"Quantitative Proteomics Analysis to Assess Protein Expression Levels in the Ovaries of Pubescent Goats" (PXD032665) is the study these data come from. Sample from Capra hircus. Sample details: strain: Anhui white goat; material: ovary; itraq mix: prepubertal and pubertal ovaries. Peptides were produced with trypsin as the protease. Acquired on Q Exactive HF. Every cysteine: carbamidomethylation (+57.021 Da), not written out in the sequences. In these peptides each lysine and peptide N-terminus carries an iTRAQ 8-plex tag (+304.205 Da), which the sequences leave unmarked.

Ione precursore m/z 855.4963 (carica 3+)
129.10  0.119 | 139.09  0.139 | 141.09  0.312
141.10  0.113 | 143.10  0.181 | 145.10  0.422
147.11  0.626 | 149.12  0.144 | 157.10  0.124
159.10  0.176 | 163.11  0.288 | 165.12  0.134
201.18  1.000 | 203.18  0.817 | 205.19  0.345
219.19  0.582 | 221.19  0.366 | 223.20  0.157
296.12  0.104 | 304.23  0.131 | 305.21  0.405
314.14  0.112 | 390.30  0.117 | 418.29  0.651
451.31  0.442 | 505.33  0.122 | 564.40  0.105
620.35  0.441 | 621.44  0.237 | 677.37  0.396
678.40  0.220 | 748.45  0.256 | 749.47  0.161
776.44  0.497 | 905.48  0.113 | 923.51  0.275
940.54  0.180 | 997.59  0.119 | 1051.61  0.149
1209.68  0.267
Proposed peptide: LSDGVFKPDTFQGLK
Estimated confidence: 0.99
Could also be: -
Formula: C97[13C]21H190N27[15N]3O32
Precursor mass error: -4.2 ppm
Intensity explained: 40%
Backbone bonds with an ion: 11 of 14
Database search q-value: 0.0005
Protein: Proline and arginine rich end leucine rich repeat protein (PRELP, A0A8C2R371)
Protein positions: 248-262
Protein's organism: Capra hircus
Neutral mass: 2563.467 Da
Matched peaks: tag ion at 305.21; a1 at 390.30; b1 at 418.29; y1 at 451.31; b2 at 505.33; y2 at 564.40; b3 at 620.35; b4 at 677.37; b7++ at 678.40; a5 at 748.45; y4 at 749.47; b5 at 776.44; b6-H2O at 905.48; b6 at 923.51; y6 at 997.59; y8 at 1209.68